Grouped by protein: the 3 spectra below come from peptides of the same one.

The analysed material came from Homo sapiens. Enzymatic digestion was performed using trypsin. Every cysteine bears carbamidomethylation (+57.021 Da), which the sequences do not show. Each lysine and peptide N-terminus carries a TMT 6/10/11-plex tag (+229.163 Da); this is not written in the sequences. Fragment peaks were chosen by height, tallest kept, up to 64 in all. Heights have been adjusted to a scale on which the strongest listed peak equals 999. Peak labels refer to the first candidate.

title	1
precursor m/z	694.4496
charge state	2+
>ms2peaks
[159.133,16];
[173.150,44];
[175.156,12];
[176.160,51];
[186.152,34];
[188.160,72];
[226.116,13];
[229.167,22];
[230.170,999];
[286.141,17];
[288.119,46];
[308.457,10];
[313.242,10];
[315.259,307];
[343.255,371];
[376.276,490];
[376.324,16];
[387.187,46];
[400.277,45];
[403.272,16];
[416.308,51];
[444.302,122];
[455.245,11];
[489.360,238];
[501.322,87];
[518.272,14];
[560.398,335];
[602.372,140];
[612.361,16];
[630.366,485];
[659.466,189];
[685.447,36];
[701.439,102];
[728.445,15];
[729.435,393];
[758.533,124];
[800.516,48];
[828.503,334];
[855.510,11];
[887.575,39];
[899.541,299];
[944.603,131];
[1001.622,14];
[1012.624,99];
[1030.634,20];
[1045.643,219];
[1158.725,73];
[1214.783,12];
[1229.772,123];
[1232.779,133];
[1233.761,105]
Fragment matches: 230.17 whole tag; 286.14 int. GEV; 288.12 int. TGE; 315.26 a1; 343.26 b1; 376.28 y1; 387.19 int. TGEV; 416.31 a2; 444.30 b2; 489.36 y2; 501.32 b3; 560.40 y3; 602.37 a4; 612.36 b4-18; 630.37 b4; 659.47 y4; 685.45 precursor-18^2+; 701.44 a5; 729.44 b5; 758.53 y5; 828.50 b6; 887.58 y6; 899.54 b7; 944.60 y7; 1012.62 b8; 1045.64 y8
First choice: LTGEVVALK 99%

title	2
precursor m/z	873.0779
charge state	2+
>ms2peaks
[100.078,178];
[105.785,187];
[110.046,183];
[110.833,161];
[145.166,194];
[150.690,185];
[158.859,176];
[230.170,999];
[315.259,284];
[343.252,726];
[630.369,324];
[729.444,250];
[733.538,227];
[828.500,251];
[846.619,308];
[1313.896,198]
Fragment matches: 230.17 whole tag; 315.26 a1; 343.25 b1; 630.37 b4; 729.44 b5; 733.54 y2; 828.50 b6; 846.62 y3
First choice: LTGEVVALKK 99%

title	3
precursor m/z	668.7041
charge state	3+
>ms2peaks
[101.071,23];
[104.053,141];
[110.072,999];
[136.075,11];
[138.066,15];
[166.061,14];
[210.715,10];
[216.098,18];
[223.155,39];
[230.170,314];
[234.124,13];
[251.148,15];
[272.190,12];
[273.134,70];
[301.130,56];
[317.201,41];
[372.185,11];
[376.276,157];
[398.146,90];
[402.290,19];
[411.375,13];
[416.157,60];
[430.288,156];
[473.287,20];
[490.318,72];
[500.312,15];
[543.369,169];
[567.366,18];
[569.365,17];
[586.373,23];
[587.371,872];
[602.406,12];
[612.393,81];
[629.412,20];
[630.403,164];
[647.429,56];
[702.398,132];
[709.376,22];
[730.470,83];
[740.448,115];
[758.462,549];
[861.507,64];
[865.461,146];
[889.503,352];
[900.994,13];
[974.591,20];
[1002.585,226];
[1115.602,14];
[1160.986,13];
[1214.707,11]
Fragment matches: 101.07 Q immonium; 104.05 M immonium; 110.07 H immonium; 136.08 Y immonium; 216.10 int. SQ; 223.16 int. LH-28; 230.17 whole tag; 251.15 int. LH; 273.13 int. HY-28; 301.13 int. HY; 317.20 b1; 376.28 y1; 402.29 a2; 416.16 int. HYD; 430.29 b2; 473.29 y2-17; 490.32 y2; 543.37 b3; 569.37 y3-18; 587.37 y3; 602.41 a4; 612.39 b4-18; 630.40 b4; 702.40 y4; 709.38 b10^2+; 730.47 a5; 740.45 b5-18; 758.46 b5; 861.51 a6; 865.46 y5; 889.50 b6; 974.59 a7; 1002.59 b7; 1115.60 y7
First choice: SLLSQMLHYDPNK 99%

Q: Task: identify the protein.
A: Cyclin-dependent kinase 2 (CDK2, P24941).

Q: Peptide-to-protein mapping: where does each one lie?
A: LTGEVVALK (25-33), LTGEVVALKK (25-34), SLLSQMLHYDPNK (261-273).

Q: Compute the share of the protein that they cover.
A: The protein has 298 residues and they cover 23 of them (8%).